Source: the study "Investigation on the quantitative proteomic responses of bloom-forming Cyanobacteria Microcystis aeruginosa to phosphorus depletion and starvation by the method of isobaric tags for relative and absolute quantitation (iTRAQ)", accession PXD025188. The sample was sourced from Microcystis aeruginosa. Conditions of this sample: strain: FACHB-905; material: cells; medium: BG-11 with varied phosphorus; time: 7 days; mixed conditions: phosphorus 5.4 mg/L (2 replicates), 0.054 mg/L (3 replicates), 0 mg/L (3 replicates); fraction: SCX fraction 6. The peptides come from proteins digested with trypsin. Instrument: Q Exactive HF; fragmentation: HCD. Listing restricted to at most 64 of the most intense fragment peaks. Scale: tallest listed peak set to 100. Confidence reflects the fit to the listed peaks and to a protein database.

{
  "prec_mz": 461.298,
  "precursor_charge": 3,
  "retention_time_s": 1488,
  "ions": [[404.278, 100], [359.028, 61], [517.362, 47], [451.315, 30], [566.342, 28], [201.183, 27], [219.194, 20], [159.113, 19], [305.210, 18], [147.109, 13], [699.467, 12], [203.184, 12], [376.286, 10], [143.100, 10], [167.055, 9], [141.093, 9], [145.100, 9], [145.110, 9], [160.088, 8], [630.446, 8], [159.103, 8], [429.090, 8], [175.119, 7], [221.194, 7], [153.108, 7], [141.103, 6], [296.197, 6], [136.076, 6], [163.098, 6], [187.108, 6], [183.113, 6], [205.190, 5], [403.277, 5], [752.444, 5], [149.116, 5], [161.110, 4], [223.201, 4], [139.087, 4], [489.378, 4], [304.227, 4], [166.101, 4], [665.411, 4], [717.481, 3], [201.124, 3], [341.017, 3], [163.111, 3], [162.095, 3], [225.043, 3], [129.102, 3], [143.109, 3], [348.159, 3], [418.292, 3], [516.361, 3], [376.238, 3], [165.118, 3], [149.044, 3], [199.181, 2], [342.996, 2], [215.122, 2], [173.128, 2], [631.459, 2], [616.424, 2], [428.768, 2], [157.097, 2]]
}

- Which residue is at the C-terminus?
  It is lysine (K).

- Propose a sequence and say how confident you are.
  {"(itraq8)-VILSVDK(itraq8)": 0.99}

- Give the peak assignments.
  305.21 (tag ion); 376.29 (a1); 404.28 (b1); 451.32 (y1); 517.36 (b2); 566.34 (y2); 630.45 (b3); 665.41 (y3); 699.47 (b4-H2O); 717.48 (b4); 752.44 (y4)

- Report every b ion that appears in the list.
  b1, b2, b3 and b4.

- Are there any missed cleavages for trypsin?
  None present.

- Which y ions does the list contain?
  y1, y2, y3 and y4.